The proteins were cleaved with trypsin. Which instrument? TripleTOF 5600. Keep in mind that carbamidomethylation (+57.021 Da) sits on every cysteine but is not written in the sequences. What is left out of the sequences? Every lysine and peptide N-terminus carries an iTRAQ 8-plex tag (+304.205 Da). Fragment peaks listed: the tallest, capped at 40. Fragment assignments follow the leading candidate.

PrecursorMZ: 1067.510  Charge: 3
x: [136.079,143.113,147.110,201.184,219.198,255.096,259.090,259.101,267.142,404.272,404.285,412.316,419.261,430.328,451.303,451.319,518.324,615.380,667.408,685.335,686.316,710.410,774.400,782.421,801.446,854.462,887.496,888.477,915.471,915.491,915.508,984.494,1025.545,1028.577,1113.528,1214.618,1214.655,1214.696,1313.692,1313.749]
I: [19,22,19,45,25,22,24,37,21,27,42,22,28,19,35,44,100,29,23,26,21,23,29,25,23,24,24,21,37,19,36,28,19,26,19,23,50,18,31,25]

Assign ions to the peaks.
b2 at 518.324 | b8 at 1214.655 | y1 at 451.319 | b1 at 404.285 | b9 at 1313.692 | b3 at 615.380 | y6 at 984.494 | b6 at 1028.577 | y4 at 782.421 | b4 at 801.446 | y7 at 1113.528 | b5 at 915.491

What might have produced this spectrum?
VNPWNIDAVADAMDSALEMADSEK
Estimated probability: 0.99
Not ruled out: none